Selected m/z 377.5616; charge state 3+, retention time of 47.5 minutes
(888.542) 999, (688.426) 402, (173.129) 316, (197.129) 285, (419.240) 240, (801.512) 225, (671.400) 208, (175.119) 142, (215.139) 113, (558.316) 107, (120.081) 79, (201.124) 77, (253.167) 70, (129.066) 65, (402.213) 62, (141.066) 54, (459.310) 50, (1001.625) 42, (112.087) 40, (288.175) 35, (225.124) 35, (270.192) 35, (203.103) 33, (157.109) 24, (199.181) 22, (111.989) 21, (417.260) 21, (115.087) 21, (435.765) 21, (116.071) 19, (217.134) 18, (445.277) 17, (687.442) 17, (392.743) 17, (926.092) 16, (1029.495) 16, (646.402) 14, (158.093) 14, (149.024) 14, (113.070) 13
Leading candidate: ELSLIRPFR
Reliability: 99%
Other possibilities: nothing close
Mods: none
Elemental formula: C52H87N15O13
Calculated mass: 1129.6608 Da
Cleavages seen: 7 of 8
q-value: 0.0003
Precursor neutral mass: 1129.663 Da
Peaks accounted for:
R-NH3 immonium	112.087
F immonium	120.081
y1-H2O	157.109
y1-NH3	158.093
int. LS-CO	173.129
y1	175.119
int. LS	201.124
a2	215.139
b2-H2O	225.124
int. IR	270.192
y4^2	288.175
y6-NH3^2	392.743
y3-NH3	402.213
y3	419.240
y7-H2O^2	435.765
y4-NH3	558.316
y5-NH3	671.400
y5	688.426
y6	801.512
y7	888.542
y8	1001.625

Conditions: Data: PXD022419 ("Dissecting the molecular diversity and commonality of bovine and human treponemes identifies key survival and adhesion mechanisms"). Sample conditions: organism: Treponema pedis; material: cell pellet. Protein cleavage by trypsin. Run on Q Exactive.